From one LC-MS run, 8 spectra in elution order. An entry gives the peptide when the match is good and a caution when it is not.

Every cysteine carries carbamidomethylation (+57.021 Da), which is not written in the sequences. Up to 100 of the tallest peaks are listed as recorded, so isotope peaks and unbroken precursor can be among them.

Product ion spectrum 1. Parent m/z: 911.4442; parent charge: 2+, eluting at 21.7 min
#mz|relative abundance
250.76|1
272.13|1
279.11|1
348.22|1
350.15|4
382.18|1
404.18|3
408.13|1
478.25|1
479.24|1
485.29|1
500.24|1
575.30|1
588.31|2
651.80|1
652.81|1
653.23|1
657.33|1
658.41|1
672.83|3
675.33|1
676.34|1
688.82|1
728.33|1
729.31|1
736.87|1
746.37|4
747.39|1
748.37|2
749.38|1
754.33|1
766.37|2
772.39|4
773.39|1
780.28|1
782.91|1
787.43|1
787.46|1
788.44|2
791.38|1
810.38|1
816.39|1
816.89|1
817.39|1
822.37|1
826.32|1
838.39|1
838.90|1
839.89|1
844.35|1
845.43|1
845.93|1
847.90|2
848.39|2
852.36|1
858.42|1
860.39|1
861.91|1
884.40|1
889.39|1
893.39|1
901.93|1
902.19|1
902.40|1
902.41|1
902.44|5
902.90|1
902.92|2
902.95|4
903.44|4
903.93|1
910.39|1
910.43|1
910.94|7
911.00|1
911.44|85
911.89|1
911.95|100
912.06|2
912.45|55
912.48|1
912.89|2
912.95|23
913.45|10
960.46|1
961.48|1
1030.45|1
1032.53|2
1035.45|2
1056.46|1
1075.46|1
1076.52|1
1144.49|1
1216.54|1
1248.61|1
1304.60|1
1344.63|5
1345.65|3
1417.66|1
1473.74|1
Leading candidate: unassigned

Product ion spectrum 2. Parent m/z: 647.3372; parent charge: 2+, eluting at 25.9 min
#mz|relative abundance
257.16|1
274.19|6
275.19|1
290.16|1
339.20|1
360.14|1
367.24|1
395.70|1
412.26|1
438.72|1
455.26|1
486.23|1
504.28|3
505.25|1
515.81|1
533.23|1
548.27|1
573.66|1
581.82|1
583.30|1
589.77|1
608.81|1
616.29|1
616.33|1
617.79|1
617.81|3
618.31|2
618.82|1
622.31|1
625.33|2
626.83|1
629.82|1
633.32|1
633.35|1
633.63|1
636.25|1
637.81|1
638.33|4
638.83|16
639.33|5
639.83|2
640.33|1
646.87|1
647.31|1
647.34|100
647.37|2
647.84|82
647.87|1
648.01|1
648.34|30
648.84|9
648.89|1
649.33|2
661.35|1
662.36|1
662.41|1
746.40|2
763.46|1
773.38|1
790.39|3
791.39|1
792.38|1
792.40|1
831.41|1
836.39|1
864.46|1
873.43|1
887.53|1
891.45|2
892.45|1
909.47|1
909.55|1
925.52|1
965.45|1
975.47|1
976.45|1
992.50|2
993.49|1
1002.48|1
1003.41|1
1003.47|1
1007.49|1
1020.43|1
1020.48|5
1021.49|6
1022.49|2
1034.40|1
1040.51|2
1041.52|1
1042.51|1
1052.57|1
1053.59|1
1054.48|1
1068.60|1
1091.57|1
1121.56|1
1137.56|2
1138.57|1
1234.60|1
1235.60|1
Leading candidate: unknown

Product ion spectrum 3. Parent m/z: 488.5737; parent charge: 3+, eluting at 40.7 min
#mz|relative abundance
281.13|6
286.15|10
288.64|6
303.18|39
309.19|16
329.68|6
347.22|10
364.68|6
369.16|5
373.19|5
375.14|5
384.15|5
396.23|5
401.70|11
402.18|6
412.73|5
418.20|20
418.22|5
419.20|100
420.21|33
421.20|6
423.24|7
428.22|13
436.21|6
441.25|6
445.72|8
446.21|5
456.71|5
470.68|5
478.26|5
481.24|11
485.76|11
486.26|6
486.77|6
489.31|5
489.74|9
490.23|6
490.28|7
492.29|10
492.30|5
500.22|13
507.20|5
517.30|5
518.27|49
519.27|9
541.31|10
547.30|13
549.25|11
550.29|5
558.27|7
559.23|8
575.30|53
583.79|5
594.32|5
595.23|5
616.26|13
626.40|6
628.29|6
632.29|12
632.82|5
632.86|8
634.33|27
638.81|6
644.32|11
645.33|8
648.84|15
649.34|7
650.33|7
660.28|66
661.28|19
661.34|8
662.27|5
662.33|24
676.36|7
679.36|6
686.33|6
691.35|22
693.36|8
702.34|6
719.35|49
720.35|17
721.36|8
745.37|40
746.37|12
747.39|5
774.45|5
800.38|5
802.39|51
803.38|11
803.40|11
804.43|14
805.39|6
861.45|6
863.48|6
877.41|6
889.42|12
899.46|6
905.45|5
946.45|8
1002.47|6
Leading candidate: RFDVGSGLT(-18.01)MDQR (0.90)
PTMs: dehydration on T9
Chemical formula: C61H98N20O20S
Calculated monoisotopic mass: 1462.6987 Da
Precursor error: +0.4 ppm
Matched intensity: 53%
Order taken from the database: R1-D3, Q12-R13
What each peak is: y2 (303.18); y3 (418.20); y4 (549.25); y5 (632.29); y6 (745.37); y6++ (373.19); y7 (802.39); y7++ (401.70); y8 (889.42); y9 (946.45); b3 (419.20); b4 (518.27); b5 (575.30); b6 (662.33); b7 (719.35); y2-NH3 (286.15); y6-NH3++ (364.68); y8-H2O++ (436.21); b3-NH3 (402.18); b5-NH3 (558.27); b6-H2O (644.32); a4 (490.28); a6 (634.33); a7 (691.35); b3 13C (420.21); b4 13C (519.27); b7 13C (720.35); b7 13C2 (721.36); y6 13C (746.37)

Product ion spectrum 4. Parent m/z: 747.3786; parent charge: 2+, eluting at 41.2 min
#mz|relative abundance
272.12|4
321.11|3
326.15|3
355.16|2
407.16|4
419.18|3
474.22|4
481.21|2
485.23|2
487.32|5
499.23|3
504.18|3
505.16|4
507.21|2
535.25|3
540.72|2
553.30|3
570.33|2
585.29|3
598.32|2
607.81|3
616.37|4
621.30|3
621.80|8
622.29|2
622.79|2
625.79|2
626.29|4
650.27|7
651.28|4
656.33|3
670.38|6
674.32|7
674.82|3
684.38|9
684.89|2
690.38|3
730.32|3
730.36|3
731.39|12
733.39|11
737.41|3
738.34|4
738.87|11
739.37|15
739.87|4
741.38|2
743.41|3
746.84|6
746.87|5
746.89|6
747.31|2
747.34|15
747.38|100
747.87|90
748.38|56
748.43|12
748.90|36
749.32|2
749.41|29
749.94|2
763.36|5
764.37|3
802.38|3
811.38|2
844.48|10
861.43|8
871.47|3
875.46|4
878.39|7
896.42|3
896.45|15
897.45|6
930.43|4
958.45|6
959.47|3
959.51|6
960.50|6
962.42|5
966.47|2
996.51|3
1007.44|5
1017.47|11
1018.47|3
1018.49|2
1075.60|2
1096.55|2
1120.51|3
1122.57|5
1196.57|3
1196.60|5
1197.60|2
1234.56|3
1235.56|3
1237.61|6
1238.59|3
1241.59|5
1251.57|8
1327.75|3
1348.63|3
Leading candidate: KQDYDIN(+0.98)ELNIK (0.99)
PTMs: deamidation on N7
Chemical formula: C65H104N16O24
Calculated monoisotopic mass: 1492.7409 Da
Precursor error: +1.1 ppm
Matched intensity: 52%
Order taken from the database: K1-Q2
What each peak is: y4 (487.32); y5 (616.37); y6 (731.39); y7 (844.48); y8 (959.51); y9 (1122.57); y10 (1237.61); b4 (535.25); b5 (650.27); b6 (763.36); b7 (878.39); b8 (1007.44); b9 (1120.51); b10 (1234.56); b11++ (674.32); y11-NH3 (1348.63); b3-NH3 (355.16); parent-NH3++ (738.87); parent++ (747.38); internal QDY (407.16); internal DYDI (507.21); b5 13C (651.28); b11++ 13C (674.82); parent-NH3++ 13C (739.37); parent-NH3++ 13C2 (739.87); parent++ 13C (747.87); parent++ 13C2 (748.38); b6 13C (764.37); b10 13C (1235.56)

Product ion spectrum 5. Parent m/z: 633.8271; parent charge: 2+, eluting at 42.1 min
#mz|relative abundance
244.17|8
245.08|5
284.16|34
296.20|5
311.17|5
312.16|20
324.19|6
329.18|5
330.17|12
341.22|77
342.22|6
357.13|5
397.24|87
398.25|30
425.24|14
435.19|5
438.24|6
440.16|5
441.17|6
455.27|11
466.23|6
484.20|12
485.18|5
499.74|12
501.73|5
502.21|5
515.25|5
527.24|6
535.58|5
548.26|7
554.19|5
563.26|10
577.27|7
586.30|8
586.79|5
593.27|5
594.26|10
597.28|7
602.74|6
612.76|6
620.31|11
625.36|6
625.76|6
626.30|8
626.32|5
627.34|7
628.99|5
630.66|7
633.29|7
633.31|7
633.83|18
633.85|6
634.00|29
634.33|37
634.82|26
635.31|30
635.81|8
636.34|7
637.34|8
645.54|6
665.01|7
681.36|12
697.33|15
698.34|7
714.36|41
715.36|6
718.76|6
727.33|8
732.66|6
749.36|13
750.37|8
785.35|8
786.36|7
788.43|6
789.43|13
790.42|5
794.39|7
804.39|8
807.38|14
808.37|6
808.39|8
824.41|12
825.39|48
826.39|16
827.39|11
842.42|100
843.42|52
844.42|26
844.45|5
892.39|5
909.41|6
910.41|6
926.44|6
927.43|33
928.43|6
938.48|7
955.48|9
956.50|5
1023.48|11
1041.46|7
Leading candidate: unidentified

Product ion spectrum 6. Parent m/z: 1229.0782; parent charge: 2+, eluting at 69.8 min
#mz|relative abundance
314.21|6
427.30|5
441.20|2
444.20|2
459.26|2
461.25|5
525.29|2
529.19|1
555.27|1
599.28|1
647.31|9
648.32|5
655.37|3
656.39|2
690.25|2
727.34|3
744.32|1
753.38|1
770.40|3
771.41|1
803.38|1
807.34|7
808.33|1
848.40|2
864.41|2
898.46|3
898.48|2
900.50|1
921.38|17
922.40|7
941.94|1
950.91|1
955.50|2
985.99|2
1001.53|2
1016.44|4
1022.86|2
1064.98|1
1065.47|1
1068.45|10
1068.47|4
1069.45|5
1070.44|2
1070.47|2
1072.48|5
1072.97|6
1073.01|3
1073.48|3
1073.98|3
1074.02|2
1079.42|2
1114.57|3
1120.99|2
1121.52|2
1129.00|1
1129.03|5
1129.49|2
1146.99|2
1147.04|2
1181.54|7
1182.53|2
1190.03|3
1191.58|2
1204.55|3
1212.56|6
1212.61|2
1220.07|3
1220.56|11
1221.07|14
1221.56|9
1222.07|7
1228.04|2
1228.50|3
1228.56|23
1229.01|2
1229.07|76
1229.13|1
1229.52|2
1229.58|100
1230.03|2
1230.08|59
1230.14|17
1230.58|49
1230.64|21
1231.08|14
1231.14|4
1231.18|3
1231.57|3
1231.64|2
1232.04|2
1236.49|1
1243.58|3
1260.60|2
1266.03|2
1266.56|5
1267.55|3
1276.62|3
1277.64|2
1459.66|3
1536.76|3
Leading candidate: no peptide assigned

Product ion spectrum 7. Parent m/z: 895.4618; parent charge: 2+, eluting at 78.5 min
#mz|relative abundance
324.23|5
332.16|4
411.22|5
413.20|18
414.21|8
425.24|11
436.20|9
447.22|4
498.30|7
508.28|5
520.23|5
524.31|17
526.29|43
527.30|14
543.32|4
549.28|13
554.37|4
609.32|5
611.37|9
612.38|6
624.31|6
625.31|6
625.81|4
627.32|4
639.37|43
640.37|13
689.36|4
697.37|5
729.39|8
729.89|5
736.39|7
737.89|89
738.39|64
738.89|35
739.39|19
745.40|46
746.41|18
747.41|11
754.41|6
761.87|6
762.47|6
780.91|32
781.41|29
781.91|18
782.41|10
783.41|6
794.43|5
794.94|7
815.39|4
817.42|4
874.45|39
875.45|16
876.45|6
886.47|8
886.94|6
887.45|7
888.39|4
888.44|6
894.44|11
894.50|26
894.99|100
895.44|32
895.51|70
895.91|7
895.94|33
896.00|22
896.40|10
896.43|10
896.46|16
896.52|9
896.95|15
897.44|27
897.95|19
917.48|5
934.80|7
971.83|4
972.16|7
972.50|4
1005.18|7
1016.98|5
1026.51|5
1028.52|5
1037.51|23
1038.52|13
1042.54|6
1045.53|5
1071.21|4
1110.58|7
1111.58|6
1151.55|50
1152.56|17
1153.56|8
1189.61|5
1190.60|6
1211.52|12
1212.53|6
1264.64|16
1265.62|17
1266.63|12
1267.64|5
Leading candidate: LDLP(+15.99)AINYEPVLCTR (0.70)
What each peak is: y3 (436.20); y4 (549.28); y6 (745.40); y7 (874.45); y8 (1037.51); y9 (1151.55); y10 (1264.64); b5 (526.29); b6 (639.37); b9 (1045.53); y10-NH3++ (624.31); b5-H2O (508.28); b7-NH3 (736.39); a5 (498.30); parent-H2O++ (886.47); parent-NH3++ (886.94); internal DLP(+15.99)A (413.20); internal DLP(+15.99)A 13C (414.21); b5 13C (527.30); b6 13C (640.37); y6 13C (746.41); y6 13C2 (747.41); y7 13C (875.45); y7 13C2 (876.45); parent-NH3++ 13C (887.45); y8 13C (1038.52); y9 13C (1152.56); y9 13C2 (1153.56)

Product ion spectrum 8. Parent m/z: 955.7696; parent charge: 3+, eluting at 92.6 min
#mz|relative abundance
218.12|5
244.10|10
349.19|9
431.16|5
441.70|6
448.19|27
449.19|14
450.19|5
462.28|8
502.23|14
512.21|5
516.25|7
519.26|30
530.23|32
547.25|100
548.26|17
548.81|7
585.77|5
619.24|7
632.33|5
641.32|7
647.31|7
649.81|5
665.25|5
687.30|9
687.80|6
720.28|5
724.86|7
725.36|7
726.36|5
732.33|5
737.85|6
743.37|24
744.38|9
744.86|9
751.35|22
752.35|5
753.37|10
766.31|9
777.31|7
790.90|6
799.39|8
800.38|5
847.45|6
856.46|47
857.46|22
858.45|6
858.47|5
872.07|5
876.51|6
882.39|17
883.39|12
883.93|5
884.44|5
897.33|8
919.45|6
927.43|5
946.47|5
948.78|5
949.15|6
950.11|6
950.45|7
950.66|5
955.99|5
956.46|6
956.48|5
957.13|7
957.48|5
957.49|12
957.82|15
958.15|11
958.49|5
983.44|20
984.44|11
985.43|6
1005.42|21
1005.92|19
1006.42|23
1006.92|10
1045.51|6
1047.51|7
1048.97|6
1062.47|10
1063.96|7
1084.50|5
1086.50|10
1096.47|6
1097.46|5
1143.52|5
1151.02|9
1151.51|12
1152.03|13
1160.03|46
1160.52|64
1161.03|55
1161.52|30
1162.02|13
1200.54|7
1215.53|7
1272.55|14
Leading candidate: unidentified

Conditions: The sample was prepared from Adineta vaga. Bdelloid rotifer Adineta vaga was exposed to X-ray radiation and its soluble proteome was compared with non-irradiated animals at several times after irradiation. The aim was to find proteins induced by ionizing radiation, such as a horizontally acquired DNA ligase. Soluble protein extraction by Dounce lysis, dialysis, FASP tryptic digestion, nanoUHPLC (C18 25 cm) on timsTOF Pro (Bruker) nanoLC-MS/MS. Recorded for this sample: material: whole animal soluble protein extract. The protease here was trypsin. The spectra were recorded on timsTOF Pro.